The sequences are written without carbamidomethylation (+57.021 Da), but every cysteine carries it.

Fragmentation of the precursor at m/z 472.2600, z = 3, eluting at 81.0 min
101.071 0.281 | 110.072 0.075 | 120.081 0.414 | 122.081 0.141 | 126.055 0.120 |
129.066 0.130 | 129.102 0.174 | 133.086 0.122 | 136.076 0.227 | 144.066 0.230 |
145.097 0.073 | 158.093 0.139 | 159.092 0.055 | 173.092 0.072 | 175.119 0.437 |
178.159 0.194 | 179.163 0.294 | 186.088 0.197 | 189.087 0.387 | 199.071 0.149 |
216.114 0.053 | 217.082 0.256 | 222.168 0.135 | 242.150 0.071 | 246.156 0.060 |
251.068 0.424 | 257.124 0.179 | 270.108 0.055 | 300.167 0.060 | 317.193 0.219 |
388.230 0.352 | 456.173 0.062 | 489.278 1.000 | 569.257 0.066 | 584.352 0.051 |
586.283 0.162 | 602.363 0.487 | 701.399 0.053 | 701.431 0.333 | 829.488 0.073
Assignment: DTANALQVLTAAAR
Confidence in the match: 99%
PTMs: none; Theoretical neutral mass: 1413.7576 Da; Error: +0.4 ppm; Intensity explained: 65%; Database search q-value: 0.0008; Order not shown by the fragments: D1-T2, A3-L6
Peaks accounted for:
m/z 175.12: y1
m/z 246.16: y2
m/z 317.19: y3
m/z 388.23: y4
m/z 489.28: y5
m/z 602.36: y6
m/z 701.43: y7
m/z 829.49: y8
m/z 217.08: b2
m/z 586.28: b6
m/z 158.09: y1-NH3
m/z 300.17: y3-NH3
m/z 584.35: y6-H2O
m/z 199.07: b2-H2O
m/z 270.11: b3-H2O
m/z 456.17: b5-NH3
m/z 569.26: b6-NH3
m/z 189.09: a2
m/z 145.10: int TA-CO
m/z 173.09: int TA
m/z 186.09: int AN
m/z 242.15: int LQ
m/z 257.12: int ANA
m/z 101.07: Imm-Q

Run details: Proteolytic enzyme: trypsin. Instrument for these spectra: Q Exactive.